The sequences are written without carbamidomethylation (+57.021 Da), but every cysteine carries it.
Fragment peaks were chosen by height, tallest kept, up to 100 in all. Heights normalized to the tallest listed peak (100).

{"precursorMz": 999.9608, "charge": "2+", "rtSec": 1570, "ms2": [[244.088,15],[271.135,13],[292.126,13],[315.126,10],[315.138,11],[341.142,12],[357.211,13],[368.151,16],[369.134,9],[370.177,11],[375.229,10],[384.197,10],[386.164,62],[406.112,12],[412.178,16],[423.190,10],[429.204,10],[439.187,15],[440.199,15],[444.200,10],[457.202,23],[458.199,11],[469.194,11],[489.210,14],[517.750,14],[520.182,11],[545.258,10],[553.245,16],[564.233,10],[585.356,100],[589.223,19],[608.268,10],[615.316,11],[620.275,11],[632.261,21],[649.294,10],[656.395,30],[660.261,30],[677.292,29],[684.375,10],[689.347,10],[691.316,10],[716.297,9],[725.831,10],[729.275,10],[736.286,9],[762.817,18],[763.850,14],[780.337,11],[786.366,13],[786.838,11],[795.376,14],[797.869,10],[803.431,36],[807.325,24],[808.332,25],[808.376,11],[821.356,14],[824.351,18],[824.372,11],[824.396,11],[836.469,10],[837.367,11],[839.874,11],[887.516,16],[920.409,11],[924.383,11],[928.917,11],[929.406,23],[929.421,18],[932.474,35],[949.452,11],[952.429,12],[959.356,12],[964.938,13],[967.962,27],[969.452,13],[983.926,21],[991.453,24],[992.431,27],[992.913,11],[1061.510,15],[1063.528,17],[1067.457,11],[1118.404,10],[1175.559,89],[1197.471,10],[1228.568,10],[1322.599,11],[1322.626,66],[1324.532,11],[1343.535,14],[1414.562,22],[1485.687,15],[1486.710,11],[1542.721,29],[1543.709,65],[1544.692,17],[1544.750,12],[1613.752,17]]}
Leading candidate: AANEAGYFNEEM[Oxidation]APIEVK, almost certain
Modifications: oxidation on M12 | Molecular formula: C87H131N21O31S | Precursor mass error: +1.5 ppm | Matched intensity: 48% | Bond coverage: 12 of 17 | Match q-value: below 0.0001 | Source protein: 3-ketoacyl-CoA thiolase, mitochondrial (Acaa2, Q8BWT1) | Protein's organism: Mus musculus | Precursor neutral mass: 1997.907 Da | Order not fixed by the main ion series: N3-E4, P14-I15, E16-K18
Annotation:
mz,ion
585.356,y5
1175.559,y10
1322.626,y11
386.164,b4
803.431,y7
932.474,y8
656.395,y6
660.261,b7-NH3
677.292,b7
1542.721,y13
967.962,prec-CH4SO++
991.453,prec-NH3++
807.325,b8-NH3
457.202,b5
1414.562,b13
824.351,b8
929.421,y16++ M+1
1613.752,y14
368.151,b4-H2O
1485.687,y12
439.187,b5-H2O
1061.510,y9
1343.535,b12
357.211,y3-H2O
292.126,AGY internal
1067.457,b10
920.409,y16-NH3++
928.917,y16++
375.229,y3
649.294,a7
315.126,ANE internal
369.134,b4-NH3

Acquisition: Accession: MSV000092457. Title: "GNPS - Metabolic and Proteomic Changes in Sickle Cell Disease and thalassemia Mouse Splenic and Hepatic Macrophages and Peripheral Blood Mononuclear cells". organism=Mus musculus. Sample conditions: material: spleen macrophages; health: beta-thalassemia; genotype: Hbbth3/+ (heterozygous beta1/beta2 globin deletion). The proteins were cleaved with trypsin. The instrument in this experiment was timsTOF Pro 2.